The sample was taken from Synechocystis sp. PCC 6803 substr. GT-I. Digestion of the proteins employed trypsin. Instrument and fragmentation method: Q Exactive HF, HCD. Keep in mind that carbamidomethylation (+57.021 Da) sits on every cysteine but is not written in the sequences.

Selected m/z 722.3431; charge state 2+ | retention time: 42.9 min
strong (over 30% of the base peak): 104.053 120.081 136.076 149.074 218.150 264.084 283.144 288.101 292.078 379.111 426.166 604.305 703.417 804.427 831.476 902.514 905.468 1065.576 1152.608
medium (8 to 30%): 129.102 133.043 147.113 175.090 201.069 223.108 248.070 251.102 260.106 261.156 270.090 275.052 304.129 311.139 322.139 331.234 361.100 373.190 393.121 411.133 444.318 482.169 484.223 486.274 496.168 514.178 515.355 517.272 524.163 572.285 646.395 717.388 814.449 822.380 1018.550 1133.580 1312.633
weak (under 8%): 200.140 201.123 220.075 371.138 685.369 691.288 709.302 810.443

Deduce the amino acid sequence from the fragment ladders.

Since the precursor at m/z 722.3431 has charge 2+, its neutral mass is 1442.672 Da.

The y series goes from the C-terminus, and its starting value is water plus a proton (19.018):
y1 147.113: +128.095 = K
y2 218.150: +71.037 = A
y3 331.234: +113.084 = L/I
y4 444.318: +113.084 = L/I
y5 515.355: +71.037 = A
y6 646.395: +131.040 = M
y7 703.417: +57.022 = G
y8 831.476: +128.059 = Q
y9 902.514: +71.038 = A
y10 1065.576: +163.062 = Y
y11 1152.608: +87.032 = S
y12 1312.633: +160.025 = C(+57.02)
What remains between the final y ion and the whole peptide (MH+)? 131.05 = M

Beginning at a proton (1.007), read the b ions from the N-terminus:
b2 292.078: +291.071 = a gap (could be C(+57.02) + M, in either order)
b3 379.111: +87.033 = S

Spectrum assigned to MCSYAQGMALIAK (calc. 1442.672 Da). The masses do not tell L from I, so that choice is not read from the ladders.

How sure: secure
Fragment annotation:
147.113,y1
218.150,y2
331.234,y3
444.318,y4
515.355,y5
646.395,y6
703.417,y7
831.476,y8
902.514,y9
1065.576,y10
1152.608,y11
1312.633,y12
292.078,b2
379.111,b3
129.102,y1-H2O
200.140,y2-H2O
201.123,y2-NH3
814.449,y8-NH3
361.100,b3-H2O
524.163,b4-H2O
264.084,a2
220.075,int(CS-CO)
223.108,int(SY-CO)
248.070,int(CS)
251.102,int(SY)
260.106,int(GMA)
304.129,int(SYA-H2O)
322.139,int(SYA)
373.190,int(GMAL)
393.121,int(CSY-H2O)
411.133,int(CSY)
482.169,int(CSYA)
104.053,immonium M
133.043,immonium C(cam)
136.076,immonium Y